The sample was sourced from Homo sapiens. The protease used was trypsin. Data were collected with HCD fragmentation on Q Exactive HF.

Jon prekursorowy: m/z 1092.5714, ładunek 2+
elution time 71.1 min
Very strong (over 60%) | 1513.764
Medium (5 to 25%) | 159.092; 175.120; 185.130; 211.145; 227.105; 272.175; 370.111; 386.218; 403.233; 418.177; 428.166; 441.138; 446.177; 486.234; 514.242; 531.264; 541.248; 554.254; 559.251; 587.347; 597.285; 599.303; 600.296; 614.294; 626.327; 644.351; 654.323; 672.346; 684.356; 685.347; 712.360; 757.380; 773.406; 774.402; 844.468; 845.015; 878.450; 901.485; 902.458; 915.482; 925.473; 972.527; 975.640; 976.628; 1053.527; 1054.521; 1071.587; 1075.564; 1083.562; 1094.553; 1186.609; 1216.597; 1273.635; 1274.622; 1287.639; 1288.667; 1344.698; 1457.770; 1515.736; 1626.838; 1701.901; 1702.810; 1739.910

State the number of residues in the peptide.
It contains 21 residues.

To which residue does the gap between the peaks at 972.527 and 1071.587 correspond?
The gap is 99.060, which matches valine (V), residue mass 99.068.

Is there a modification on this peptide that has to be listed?
Yes, the peptide carries carbamidomethylation on E16.

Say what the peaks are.
175.120 → y1+ +R
403.233 → y3+ +LD
587.347 → y5+ +AL
773.406 → y6+ +E(+57.02)
844.468 → y7+ +A
901.485 → y8+ +G
972.527 → y9+ +A
1071.587 → y10+ +V
1186.609 → y11+ +D
1273.635 → y12+ +S
1344.698 → y13+ +A
1457.770 → y14+ +L
185.130 → b2+ +AL
1083.562 → parent-H2O++
774.402 → y6+ isotope

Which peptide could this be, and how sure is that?
ALINADELASDVAGAE(+57.02)ALLDR
Conf.: good

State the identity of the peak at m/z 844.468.
Identity of m/z 844.468: y7+ - the last 7 residues (AEALLDR), charge 1+.

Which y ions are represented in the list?
y1, y3, y5, y6, y7, y8, y9, y10, y11, y12, y13 and y14.

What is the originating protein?
Spectrin alpha chain, non-erythrocytic 1 (SPTAN1, Q13813), residues 382 to 402.

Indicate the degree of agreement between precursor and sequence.
m/z calculated: 1092.5608. Resulting error: +9.7 ppm.